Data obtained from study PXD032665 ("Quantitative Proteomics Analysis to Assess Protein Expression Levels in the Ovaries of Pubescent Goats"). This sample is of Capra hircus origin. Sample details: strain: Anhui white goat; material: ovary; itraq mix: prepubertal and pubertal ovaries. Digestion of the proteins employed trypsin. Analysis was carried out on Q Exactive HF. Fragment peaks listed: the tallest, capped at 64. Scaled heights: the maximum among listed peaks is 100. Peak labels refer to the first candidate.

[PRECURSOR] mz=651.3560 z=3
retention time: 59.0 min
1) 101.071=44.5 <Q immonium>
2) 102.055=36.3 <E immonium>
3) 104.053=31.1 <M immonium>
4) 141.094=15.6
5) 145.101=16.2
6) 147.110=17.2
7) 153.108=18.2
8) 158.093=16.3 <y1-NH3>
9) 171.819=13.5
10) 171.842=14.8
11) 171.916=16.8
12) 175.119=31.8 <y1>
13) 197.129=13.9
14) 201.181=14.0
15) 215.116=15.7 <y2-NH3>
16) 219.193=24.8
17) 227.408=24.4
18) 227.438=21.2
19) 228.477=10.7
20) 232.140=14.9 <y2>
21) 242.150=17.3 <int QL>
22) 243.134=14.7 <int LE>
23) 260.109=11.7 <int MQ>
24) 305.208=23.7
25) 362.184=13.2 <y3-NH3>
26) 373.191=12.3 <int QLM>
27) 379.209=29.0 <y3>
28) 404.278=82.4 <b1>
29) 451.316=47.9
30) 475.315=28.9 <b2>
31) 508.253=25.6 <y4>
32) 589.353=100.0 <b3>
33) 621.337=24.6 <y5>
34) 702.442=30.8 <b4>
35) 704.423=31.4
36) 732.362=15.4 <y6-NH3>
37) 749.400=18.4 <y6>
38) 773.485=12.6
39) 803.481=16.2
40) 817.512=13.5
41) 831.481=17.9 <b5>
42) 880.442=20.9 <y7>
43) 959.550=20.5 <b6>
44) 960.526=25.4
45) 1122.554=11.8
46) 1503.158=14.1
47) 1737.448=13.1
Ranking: {"(+304.21)-VANLEQLMQLEFGR": "firm"}
Elemental formula: C79[13C]7H142N23[15N]O25S; Calculated monoisotopic mass: 1951.0504 Da; Intensity explained: 61%; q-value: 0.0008; Residues whose order the peaks leave open: none